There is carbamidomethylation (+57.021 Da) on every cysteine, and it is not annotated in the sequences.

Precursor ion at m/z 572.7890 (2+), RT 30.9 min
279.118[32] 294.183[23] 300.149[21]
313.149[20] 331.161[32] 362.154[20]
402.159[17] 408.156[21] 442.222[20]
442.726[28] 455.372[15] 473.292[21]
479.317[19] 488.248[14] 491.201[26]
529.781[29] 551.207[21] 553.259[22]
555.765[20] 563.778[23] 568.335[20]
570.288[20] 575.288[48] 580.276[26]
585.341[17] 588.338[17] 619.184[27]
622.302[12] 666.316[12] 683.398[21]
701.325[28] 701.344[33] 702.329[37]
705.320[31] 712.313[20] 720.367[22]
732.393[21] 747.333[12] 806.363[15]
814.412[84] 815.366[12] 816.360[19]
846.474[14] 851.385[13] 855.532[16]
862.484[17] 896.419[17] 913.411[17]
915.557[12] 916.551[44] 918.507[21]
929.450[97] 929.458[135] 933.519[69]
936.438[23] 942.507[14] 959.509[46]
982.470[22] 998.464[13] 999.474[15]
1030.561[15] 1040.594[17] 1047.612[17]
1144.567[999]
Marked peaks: 294.183 = y2, 313.149 = b3-H2O, 331.161 = b3, 553.259 = y4-NH3, 563.778 = p-H2O²⁺, 570.288 = y4, 575.288 = b5, 701.325 = y5, 814.412 = y6, 851.385 = b7, 929.450 = y7, 998.464 = b8, 999.474 = b8 13C, 1144.567 = p
ID: SKDLMEFFK
Confidence in the match: near certain
Also possible: none close
Modified residues: none
Molecular formula: C53H81N11O15S
Precursor mass error: +0.0 ppm
Intensity explained: 54%
Backbone bonds with an ion: 6 of 8
Precursor neutral mass: 1143.563 Da
Residues whose order the peaks leave open: S1-K2, E6-F7

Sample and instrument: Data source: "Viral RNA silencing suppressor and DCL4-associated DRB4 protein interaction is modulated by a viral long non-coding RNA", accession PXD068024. Source species: Nicotiana benthamiana. Digestion enzyme: trypsin.